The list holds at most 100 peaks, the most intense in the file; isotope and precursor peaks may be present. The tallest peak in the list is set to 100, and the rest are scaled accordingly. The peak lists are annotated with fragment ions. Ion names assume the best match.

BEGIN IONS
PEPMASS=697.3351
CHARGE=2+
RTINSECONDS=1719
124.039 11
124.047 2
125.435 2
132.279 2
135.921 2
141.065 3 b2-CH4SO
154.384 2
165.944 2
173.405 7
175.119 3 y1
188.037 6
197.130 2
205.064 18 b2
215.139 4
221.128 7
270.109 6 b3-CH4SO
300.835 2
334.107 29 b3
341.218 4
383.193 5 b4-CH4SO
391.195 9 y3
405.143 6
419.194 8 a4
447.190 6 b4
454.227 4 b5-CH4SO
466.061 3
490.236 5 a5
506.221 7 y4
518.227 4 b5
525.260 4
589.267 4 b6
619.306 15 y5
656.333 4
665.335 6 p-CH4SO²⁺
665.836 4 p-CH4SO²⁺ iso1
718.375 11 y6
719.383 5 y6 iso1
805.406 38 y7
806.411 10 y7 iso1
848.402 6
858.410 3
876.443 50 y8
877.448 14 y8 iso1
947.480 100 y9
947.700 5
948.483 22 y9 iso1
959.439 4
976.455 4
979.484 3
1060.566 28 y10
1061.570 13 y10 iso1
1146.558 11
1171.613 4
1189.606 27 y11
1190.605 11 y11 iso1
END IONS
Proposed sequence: GM[Oxidation]EIAASVIDSER (confidence 0.99)
Theoretical neutral mass: 1392.6555 Da | Matched intensity: 80% | Bond coverage: 10 of 12 | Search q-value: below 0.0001 | From protein: Ornithine carbamoyltransferase (argF, A0A0D8FQV4) | Position in protein: 354-366 | Species: Ferrimicrobium acidiphilum | Precursor neutral mass: 1392.656 Da | Order taken from the database: G1-M2, S11-E12

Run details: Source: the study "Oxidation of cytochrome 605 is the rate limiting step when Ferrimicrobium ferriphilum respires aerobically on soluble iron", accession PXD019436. The sample analysed here came from Ferrimicrobium acidiphilum DSM 19497. Sample details: strain: DSM 19497; material: cells. Proteolysis was carried out with trypsin. Fragmentation was carried out by HCD, with Orbitrap Fusion as the instrument.